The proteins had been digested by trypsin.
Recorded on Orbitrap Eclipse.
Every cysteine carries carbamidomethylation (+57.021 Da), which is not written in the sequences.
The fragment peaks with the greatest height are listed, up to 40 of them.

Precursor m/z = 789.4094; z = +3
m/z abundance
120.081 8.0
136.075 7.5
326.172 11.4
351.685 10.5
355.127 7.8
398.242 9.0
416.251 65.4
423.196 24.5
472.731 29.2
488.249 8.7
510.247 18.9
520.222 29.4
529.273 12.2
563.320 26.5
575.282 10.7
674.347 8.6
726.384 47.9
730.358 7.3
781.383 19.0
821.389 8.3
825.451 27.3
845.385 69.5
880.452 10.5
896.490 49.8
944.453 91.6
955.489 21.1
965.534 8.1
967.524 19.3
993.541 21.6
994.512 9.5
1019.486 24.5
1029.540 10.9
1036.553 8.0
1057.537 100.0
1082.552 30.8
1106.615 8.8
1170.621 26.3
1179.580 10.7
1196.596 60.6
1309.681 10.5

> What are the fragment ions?
Imm-F (120.08) | Imm-Y (136.08) | internal PLD (326.17) | y4-H2O (398.24) | y4 (416.25) | b7++ (423.20) | b8++ (472.73) | b4 (520.22) | b9++ (529.27) | y5 (563.32) | y6 (726.38) | b6 (730.36) | b7-CH4SO (781.38) | y7 (825.45) | b7 (845.39) | b8-CH4SO (880.45) | y8 (896.49) | b8 (944.45) | y9 (967.52) | b9-CH4SO (993.54) | a9 (1029.54) | b9 (1057.54) | y10 (1082.55) | b10 (1170.62) | y11-NH3 (1179.58) | y11 (1196.60) | y12 (1309.68)

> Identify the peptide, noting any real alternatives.
RSEM(+15.99)PLDVLINN(+0.98)AAVYFPTAK (95%)

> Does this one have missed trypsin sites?
Missed cleavage count: 1; located after R1.

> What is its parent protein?
Protochlorophyllide reductase, chloroplastic (3PCR, Q01289, Pisum sativum), residues 160 to 180; number of other genes with the same peptide: 1.